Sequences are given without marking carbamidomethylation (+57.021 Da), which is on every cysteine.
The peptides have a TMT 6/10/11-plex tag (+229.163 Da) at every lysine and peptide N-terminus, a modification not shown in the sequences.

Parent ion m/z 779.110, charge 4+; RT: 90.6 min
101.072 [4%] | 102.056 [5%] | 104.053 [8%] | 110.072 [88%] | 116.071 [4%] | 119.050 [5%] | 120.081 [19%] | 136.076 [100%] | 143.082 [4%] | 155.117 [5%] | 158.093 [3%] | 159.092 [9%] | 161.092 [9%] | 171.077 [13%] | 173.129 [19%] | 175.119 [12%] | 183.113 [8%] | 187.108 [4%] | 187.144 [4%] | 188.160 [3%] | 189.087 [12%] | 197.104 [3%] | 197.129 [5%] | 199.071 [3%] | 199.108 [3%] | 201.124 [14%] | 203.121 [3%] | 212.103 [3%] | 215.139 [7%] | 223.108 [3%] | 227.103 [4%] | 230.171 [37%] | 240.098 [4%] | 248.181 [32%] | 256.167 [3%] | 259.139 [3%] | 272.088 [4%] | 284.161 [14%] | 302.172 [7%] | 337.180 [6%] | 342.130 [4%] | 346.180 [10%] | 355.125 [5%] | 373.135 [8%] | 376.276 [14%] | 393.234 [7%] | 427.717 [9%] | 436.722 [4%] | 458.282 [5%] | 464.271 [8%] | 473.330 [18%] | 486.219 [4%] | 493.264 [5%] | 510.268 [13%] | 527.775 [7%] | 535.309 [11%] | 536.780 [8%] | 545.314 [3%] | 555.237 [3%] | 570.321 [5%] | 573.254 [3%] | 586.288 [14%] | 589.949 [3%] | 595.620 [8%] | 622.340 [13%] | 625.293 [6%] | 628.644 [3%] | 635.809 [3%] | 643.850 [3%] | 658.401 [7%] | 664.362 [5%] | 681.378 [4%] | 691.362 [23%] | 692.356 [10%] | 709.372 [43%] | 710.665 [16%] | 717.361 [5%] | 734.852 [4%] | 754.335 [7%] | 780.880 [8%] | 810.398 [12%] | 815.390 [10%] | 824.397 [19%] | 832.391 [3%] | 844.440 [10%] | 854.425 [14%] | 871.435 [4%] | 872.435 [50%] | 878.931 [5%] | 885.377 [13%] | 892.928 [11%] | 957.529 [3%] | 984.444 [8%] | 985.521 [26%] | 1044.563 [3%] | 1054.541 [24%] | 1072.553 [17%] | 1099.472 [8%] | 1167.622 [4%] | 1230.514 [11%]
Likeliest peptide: IDSLMENDREQSHVMDVMEDSFTR
Est. probability: 99%
Elemental formula: C125[13C]4H206N35[15N]O47S3; Share of listed intensity explained: 31%; Bond coverage: 14 of 23; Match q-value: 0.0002; From protein: Clusterin (CLU, P17697); Observed mass: 3112.411 Da
Interpreted peaks: Imm-Q (101.072), Imm-E (102.056), Imm-M (104.053), Imm-H (110.072), Imm-F (120.081), y1-NH3 (158.093), y1 (175.119), intact tag (230.171), y2-NH3 (259.139), b2 (458.282), y4 (510.268), b3 (545.314), b13+++ (595.620), y5 (625.293), b14+++ (628.644), b4 (658.401), b16+++ (710.665), y6 (754.335), b11++ (780.880), b12-H2O++ (815.390), b12++ (824.397), y7 (885.377), b13++ (892.928), y8 (984.444), y9 (1099.472), y10 (1230.514)

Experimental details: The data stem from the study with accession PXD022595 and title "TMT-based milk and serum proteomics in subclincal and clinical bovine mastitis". Taxonomy: Bos taurus. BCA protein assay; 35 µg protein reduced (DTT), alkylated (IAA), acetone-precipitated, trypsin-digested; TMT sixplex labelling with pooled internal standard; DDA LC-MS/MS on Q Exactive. Experimental condition: material: serum. The proteins were cleaved with trypsin. Which instrument? Q Exactive.